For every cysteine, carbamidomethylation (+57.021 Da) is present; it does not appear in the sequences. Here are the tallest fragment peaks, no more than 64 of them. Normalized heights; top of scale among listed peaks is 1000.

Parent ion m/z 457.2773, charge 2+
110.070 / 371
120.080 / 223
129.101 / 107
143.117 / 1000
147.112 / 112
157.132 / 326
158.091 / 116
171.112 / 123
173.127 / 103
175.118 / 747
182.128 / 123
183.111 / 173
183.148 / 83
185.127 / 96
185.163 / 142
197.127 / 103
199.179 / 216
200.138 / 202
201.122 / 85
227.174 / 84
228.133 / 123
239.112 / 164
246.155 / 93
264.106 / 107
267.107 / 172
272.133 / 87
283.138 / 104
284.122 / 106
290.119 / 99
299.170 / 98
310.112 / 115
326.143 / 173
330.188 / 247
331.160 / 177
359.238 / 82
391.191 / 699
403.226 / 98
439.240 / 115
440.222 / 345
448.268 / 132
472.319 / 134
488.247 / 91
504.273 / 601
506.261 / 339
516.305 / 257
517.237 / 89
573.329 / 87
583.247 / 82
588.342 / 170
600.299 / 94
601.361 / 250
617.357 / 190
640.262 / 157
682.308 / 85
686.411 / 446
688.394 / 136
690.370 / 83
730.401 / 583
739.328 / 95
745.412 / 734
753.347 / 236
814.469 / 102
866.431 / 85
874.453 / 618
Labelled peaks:
m/z 129.101: a2
m/z 158.091: y1-NH3
m/z 175.118: y1
m/z 200.138: a3
m/z 228.133: b3
m/z 448.268: prec-H2O²⁺
m/z 573.329: y5
m/z 686.411: y6
m/z 814.469: y8
Call: VGALEVLGR (75%)
Observed mass: 912.540 Da
Apparently also in the isolation window: GLSTHEGALLSER [z=3] - b2 171.112, y3 391.191, y4 504.273, y5 617.357, b7 682.308, y6 688.394, y7 745.412, b8 753.347, b9 866.431, y8 874.453

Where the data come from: In terms of species, the sample is from Mycobacterium tuberculosis H37Rv. Proteolysis was carried out with trypsin. MS used: Orbitrap Eclipse.